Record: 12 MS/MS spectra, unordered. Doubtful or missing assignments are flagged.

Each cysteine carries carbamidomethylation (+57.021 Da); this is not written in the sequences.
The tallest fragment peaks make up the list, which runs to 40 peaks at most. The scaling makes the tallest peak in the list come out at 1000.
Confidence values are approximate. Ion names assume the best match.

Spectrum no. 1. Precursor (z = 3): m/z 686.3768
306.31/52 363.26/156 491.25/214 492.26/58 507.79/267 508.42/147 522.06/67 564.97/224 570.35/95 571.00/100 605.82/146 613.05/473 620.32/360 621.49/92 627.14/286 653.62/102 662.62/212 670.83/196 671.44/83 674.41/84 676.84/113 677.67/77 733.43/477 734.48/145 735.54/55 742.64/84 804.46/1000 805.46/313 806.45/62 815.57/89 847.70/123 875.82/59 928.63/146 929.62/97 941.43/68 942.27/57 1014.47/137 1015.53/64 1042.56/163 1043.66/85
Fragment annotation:
306.31	y2 +MR
363.26	y3 +G
491.25	y4 +Q
620.32	y5 +E
733.43	y6 +I
804.46	y7 +A
1014.47	y9 +PI
507.79	y9++
815.57	b7
928.63	b8 +I
571.00	b10++ +N(deam)P
613.05	y11-H2O++
674.41	a6
492.26	y4 13C
621.49	y5 13C
734.48	y6 13C
805.46	y7 13C
929.62	b8 13C
1015.53	y9 13C
Candidates:
* IKMTVELIN(deam)PIAIEQGMR (65%)
* IKMTVELINPIAIEQGMR picked at isotope +1 (25%)

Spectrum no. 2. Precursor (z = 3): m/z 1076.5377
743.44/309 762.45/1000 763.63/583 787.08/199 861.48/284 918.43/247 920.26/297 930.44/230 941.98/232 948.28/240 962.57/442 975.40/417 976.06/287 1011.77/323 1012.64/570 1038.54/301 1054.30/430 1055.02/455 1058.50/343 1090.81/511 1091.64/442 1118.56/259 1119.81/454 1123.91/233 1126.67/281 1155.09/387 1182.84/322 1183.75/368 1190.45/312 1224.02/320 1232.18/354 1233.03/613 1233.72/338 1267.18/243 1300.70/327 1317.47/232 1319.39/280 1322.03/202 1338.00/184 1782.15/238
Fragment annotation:
762.45	y6
861.48	y7 +V
918.43	y8 +G
975.40	y9 +G
1090.81	y10 +D
1055.02	y20++
1190.45	y23++ +TGI
948.28	b8
1118.56	b10 +GI
920.26	b17++
1011.77	b19++ +AL
1182.84	b23++
1233.03	b24++ +V
1338.00	b26++ +PL
930.44	b8-H2O
763.63	y6 13C
1091.64	y10 13C
Candidates:
* IAYLECPTGIAGDM(ox)CLGALIDGGVPLEYLK picked at isotope +2 (90%)
Monoisotopic mass: 3224.5807 Da
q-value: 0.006
Residues the ladder does not order: I1-P7, G9-I10, A11-G17, A18-L19, P25-L26, E27-K30

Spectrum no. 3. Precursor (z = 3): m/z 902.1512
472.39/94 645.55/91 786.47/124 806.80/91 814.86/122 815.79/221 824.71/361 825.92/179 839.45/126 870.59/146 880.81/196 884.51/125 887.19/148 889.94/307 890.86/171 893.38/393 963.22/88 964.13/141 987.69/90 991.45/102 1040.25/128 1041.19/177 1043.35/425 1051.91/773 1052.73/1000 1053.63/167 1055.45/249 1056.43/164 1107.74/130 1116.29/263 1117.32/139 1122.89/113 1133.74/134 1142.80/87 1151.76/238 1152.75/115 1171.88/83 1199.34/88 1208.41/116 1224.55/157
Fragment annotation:
824.71	y14++
1051.91	y19++
1116.29	y20++ +K
1151.76	y21++ +A
1208.41	y22++ +L
472.39	b5
1055.45	b11
645.55	b13++ +PH
991.45	b19++
1171.88	b22++ +VYV
1056.43	b11 13C
Candidates:
* GMVLAKPGSITPHTNFEAEVYVLTK picked at isotope +2 (80%)
* GMVLAKPGSITPHTN(deam)FEAEVYVLTK picked at isotope +1 (5%)

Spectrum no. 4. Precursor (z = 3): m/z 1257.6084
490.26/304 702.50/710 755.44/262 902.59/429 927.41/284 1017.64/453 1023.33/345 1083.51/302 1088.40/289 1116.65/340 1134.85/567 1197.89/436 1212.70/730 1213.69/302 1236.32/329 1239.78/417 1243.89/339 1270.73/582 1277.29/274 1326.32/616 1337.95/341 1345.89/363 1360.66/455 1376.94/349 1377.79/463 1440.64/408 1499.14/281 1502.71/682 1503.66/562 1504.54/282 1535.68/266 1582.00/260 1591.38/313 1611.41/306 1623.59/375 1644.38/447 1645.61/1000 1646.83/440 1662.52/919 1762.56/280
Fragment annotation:
490.26	y4
702.50	y6 +LV
902.59	y8 +SI
1017.64	y9 +D
1116.65	y10 +V
1360.66	y12 +DE
1134.85	y19++
1212.70	y20++ +R
1326.32	y22++ +VQ
1440.64	y24++ +EV
1611.41	y27++ +TIQ
1502.71	b13
1591.38	b27++
1582.00	b14-H2O or b27-H2O++
1503.66	b13 13C
Candidates:
* DNM(ox)ATTIQEVVQRPFNYCIIDEVDSILVDEAR picked at isotope +1 (80%)

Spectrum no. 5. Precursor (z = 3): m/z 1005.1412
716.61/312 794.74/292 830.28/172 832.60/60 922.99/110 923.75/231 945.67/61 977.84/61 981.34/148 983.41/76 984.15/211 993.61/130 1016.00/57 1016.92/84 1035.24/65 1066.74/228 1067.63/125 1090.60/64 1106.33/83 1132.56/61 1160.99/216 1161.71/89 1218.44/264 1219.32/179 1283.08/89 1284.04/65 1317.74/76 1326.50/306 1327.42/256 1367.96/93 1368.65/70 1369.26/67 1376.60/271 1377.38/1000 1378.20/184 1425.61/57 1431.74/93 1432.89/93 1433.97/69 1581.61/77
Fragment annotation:
832.60	y7
945.67	y8 +L
1431.74	y12
716.61	y12++
794.74	y13++ +R
830.28	y14++ +A
922.99	y15++ +W
1016.00	y17++ +AD
1066.74	y18++ +T
1132.56	y19++ +M
1160.99	y20++ +G
1218.44	y21++ +D
1283.08	y22++ +E
1326.50	y23++ +S
1376.60	y24++ +T
1425.61	b13
1581.61	b14 +R
1432.89	y12 13C
Candidates:
* M(ox)ITSEDGMTADWARPPYELLETISNR picked at isotope +1 (98%)
Monoisotopic mass: 3011.4005 Da
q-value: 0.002
Residues the ladder does not order: M1-I2, A10-D11, P15-E18, L20-R26

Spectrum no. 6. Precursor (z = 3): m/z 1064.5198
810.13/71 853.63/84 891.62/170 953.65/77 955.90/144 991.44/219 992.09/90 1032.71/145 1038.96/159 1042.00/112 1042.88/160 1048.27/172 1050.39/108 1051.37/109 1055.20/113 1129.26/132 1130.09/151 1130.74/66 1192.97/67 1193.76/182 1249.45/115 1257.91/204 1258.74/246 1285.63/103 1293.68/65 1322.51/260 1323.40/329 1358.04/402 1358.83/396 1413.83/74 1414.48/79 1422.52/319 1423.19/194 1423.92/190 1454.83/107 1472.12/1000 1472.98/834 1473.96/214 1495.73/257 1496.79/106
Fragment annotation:
953.65	y9
810.13	y14++
891.62	y15++ +Y
955.90	y16++ +E
991.44	y17++ +A
1048.27	y18++ +L
1193.76	y20++ +QY
1322.51	y22++ +EE
1358.04	y23++ +A
1422.52	y24++ +E
1472.12	y25++ +V
1413.83	y24-H2O++
1423.92	b24-H2O++
1038.96	b26+++ or y18-H2O++
Candidates:
* VM(ox)VEAEEQYLAEYWTQHLVN(deam)VVQSHLG picked at isotope +2 (40%)
* VM(ox)VEAEEQYLAEYWTQHLVNVVQSHLG picked at isotope +3 (25%)
* VM(ox)VEAEEQYLAEYWTQ(deam)HLVNVVQSHLG picked at isotope +2 (15%)
* VM(ox)VEAEEQYLAEYWTQHLVNVVQ(deam)SHLG picked at isotope +2 (10%)

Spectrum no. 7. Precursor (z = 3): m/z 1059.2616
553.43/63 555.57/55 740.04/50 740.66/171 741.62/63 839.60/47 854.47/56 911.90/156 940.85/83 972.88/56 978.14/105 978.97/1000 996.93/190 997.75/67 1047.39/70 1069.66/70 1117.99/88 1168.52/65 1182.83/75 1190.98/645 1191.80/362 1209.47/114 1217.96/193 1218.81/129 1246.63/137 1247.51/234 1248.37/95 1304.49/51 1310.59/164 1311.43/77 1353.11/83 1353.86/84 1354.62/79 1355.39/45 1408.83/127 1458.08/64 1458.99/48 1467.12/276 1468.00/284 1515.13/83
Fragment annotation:
555.57	y5
740.66	y8 +GGA
1069.66	y11 +ETV
1182.83	y12 +I
1353.11	y14 +GL
1468.00	y15 +D
1353.86	y27++
911.90	b18++
1408.83	b29++
1209.47	b24-H2O++
1246.63	b25++ or y25-H2O++
1515.13	b31++ or y31-H2O++
741.62	y8 13C
Candidates:
* KGIGLPVTGFAHATQ(deam)DIDGLIETVGGAPVVIK picked at isotope +1 (75%)
* KGIGLPVTGFAHATQDIDGLIETVGGAPVVIK picked at isotope +2 (10%)

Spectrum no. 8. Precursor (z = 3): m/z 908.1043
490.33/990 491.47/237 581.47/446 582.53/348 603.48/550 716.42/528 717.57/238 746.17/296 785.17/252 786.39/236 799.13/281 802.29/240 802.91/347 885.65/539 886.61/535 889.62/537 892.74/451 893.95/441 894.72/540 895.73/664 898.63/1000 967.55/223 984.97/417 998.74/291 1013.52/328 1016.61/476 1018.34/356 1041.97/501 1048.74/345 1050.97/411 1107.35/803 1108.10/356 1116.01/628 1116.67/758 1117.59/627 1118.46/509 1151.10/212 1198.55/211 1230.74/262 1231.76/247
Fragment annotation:
490.33	y4
603.48	y5 +I
716.42	y6 +L
1016.61	y9 +DNA
1230.74	y11 +IT
785.17	b6
898.63	b7 +L
1013.52	b8 +D
802.91	b13++
1116.67	b19++
1198.55	b10-NH3
1151.10	b20-H2O++
491.47	y4 13C
717.57	y6 13C
1231.76	y11 13C
Candidates:
* YNKESYLDN(deam)SFEITDNALISIDR picked at isotope +1 (55%)
* YNKESYLDNSFEITDNALISIDR picked at isotope +2 (20%)
* YN(deam)KESYLDNSFEITDNALISIDR picked at isotope +1 (10%)

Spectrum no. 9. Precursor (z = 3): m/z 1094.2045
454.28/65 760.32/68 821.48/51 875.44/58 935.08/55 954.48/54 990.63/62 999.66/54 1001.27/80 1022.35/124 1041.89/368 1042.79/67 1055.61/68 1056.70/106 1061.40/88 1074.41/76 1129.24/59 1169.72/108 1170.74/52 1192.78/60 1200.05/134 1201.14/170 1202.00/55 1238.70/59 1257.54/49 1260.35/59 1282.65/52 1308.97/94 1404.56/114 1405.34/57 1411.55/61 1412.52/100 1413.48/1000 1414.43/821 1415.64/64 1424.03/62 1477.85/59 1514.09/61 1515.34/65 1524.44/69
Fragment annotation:
760.32	y6
1022.35	y8 +FD
1169.72	y9 +F
1282.65	y10 +I
1411.55	y11 +E
1001.27	y16++
1200.05	y20++
1257.54	y21++ +D
1413.48	y24++ +PLT
1477.85	y25++ +E
1041.89	y27+++ +PA
454.28	b5
821.48	b16++
1055.61	b20++
1129.24	b21++ +F
1404.56	y24-H2O++ or y24-NH3++
1170.74	y9 13C
Candidates:
* VGPAEPLTDGLNNPHEILEIFFDYYAESK picked at isotope +2 (90%)
Monoisotopic mass: 3277.5819 Da
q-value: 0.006
Residues the ladder does not order: V1-G2, P3-A4, P6-T8, G10-N13, P14-E16, F22-D23, Y24-K29

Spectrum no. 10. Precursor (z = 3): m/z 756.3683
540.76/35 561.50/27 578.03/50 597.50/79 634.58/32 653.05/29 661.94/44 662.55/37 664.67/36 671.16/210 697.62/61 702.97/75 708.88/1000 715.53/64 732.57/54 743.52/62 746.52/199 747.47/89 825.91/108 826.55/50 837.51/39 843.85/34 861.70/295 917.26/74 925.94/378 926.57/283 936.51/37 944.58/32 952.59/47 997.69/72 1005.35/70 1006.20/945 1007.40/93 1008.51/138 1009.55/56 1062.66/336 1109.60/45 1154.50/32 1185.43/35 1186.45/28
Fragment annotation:
561.50	y5
837.51	y7 +FE
952.59	y8 +D
597.50	y10++ +LK
661.94	y11++ +E
697.62	y12++ +A
825.91	y14++ +EQ
861.70	y15++ +A
925.94	y16++ +E
1006.20	y17++ +C
671.16	y17+++
1062.66	y18++ +L
708.88	y18+++
944.58	b9
715.53	b13++
Candidates:
* AALCEAEQAELKDFELETAK picked at isotope +1 (99%)
Monoisotopic mass: 2265.0835 Da
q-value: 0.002
Residues the ladder does not order: E7-Q8, L11-K12, F14-E15, L16-K20

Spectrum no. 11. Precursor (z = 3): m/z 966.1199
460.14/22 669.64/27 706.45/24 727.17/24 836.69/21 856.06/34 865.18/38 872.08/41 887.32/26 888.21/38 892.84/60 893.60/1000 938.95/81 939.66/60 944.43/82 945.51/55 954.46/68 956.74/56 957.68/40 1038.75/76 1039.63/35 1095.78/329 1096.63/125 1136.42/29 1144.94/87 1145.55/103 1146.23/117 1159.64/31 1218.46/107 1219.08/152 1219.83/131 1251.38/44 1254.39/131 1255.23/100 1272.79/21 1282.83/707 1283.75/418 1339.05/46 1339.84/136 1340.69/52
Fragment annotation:
727.17	y12++
865.18	y14++ +YL
1095.78	y18++
1144.94	y19++ +V
1218.46	y20++ +M(ox)
1254.39	y21++ +A
1282.83	y22++ +G
1339.05	y23++ +I
706.45	b7
938.95	b17++
Candidates:
* AFIGAM(ox)VNSMEYLDNFGEDTVPFRR picked at isotope +1 (85%)
Monoisotopic mass: 2894.3368 Da
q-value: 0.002
Residues the ladder does not order: A1-F2, N8-E11, Y12-L13, D14-G17, E18-R25

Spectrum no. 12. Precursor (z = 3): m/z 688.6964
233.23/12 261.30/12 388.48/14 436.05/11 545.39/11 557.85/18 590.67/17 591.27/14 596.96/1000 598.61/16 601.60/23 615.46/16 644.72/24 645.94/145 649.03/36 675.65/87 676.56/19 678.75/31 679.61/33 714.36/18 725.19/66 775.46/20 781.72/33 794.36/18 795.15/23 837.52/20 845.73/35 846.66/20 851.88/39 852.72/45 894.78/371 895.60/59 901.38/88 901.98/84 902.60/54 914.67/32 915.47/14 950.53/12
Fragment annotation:
675.65	y11++
725.19	y12++ +V
781.72	y13++ +L
894.78	y15++ +PE
596.96	y15+++
645.94	y16+++ +F
601.60	b11++
Candidates:
* AGFPELVRPSFSPVEFQR picked at isotope +1 (99%)
Monoisotopic mass: 2062.0636 Da
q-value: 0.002
Residues the ladder does not order: A1-G2, P4-E5, R8-F11, S12-R18

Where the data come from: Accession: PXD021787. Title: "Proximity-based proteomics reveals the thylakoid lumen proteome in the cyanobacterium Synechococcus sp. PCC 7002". The study covers Synechococcus sp. and Picosynechococcus sp. PCC 7002. The peptides come from proteins digested with trypsin. These spectra were measured on Q Exactive HF-X. The fragment scans are low resolution (about ±0.5 m/z).